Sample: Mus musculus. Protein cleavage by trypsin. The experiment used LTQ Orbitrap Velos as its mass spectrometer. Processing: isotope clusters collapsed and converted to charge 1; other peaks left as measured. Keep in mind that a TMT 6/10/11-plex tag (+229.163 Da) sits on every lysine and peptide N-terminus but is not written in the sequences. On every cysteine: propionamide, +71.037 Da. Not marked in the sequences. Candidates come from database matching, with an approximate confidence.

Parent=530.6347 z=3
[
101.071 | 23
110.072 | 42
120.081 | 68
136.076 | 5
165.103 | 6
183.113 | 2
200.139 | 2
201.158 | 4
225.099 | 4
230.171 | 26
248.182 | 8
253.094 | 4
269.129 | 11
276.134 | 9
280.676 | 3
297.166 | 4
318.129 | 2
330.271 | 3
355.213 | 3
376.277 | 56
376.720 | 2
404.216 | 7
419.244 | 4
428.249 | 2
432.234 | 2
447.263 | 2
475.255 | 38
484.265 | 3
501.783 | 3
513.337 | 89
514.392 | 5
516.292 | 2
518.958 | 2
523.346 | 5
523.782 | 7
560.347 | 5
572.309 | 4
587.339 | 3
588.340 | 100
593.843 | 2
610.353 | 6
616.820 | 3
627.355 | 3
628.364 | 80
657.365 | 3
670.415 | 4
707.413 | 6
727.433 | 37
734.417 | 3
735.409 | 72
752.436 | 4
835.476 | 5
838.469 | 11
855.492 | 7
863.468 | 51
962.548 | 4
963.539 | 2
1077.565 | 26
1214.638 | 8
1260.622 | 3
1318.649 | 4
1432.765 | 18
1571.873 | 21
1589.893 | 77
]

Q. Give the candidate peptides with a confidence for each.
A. {"CALFQVDHK": 0.99}

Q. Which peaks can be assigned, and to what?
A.
- immonium Q, 101.071
- immonium H, 110.072
- immonium F, 120.081
- int. DH-CO, 225.099
- whole tag, 230.171
- int. DH, 253.094
- int. FQ, 276.134
- y4-H2O^2+, 355.213
- y1, 376.277
- b1, 404.216
- y5-H2O^2+, 419.244
- y5^2+, 428.249
- a2, 447.263
- b2, 475.255
- y6^2+, 501.783
- y2, 513.337
- a3, 560.347
- b3, 588.340
- y8^2+, 593.843
- y3-H2O, 610.353
- y3, 628.364
- a4, 707.413
- y4, 727.433
- b4, 735.409
- a5, 835.476
- y5-NH3, 838.469
- y5, 855.492
- b5, 863.468
- b7, 1077.565
- prec, 1589.893

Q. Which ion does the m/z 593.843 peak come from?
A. m/z 593.843 is y8^2+: the last 8 residues (ALFQVDHK), charge 2+.

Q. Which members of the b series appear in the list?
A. b1, b2, b3, b4, b5 and b7.

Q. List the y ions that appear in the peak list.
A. y1, y2, y3, y4, y5, y6 and y8.

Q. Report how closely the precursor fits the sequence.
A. Taking 530.6340 as the calculated m/z, the error equals +1.3 ppm.